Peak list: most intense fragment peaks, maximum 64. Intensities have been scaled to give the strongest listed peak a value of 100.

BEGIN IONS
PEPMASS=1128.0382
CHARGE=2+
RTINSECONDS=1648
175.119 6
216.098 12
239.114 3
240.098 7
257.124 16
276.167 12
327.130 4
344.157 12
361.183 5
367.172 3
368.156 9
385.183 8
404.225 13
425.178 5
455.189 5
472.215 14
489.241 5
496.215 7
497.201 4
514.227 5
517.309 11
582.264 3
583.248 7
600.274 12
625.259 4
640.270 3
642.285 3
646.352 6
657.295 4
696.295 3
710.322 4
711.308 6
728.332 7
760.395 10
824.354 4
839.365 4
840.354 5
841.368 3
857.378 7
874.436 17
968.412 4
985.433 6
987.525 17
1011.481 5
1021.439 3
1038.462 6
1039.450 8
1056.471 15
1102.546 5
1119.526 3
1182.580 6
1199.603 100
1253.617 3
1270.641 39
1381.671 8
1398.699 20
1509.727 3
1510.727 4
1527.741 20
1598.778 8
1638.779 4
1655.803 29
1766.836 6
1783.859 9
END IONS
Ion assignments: 175.119 is y1 +R, 276.167 is y2 +T, 404.225 is y3 +Q, 517.309 is y4 +L, 646.352 is y5 +E, 760.395 is y6 +N, 874.436 is y7 +N, 987.525 is y8 +L, 1102.546 is y9 +D, 1199.603 is y10 +P, 1270.641 is y11 +A, 1398.699 is y12 +Q, 1527.741 is y13 +E, 1598.778 is y14 +A, 1655.803 is y15 +G, 1783.859 is y16 +Q, 216.098 is b2 +SQ, 344.157 is b3 +Q, 472.215 is b4 +Q, 600.274 is b5 +Q, 657.295 is b6 +G, 728.332 is b7 +A, 857.378 is b8 +E, 985.433 is b9 +Q, 1056.471 is b10 +A, 1182.580 is y10-NH3, 1253.617 is y11-NH3, 1509.727 is y13-H2O, 1510.727 is y13-NH3, 1638.779 is y15-NH3, 1766.836 is y16-NH3, 1011.481 is y18-H2O 2+, 327.130 is b3-NH3, 455.189 is b4-NH3, 582.264 is b5-H2O, 583.248 is b5-NH3, 640.270 is b6-NH3, 710.322 is b7-H2O, 711.308 is b7-NH3, 839.365 is b8-H2O, 840.354 is b8-NH3, 968.412 is b9-NH3, 1038.462 is b10-H2O, 1039.450 is b10-NH3, 1119.526 is prec-NH3 2+, 257.124 is int QQ, 385.183 is int QQQ, 841.368 is b8-NH3 M+1
ID: SQQQQGAEQAPDLNNELQTR (prob. 0.99)
Mods: none
Theoretical neutral mass: 2254.0574 Da
Error: +2.0 ppm
Cleavages seen: 18 of 19
Species: Photorhabdus laumondii
Residues whose order the peaks leave open: S1-Q2

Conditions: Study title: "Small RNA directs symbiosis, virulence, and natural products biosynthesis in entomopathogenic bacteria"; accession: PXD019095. organism=Photorhabdus laumondii. Peptides were generated by digestion with trypsin. Run on Q Exactive.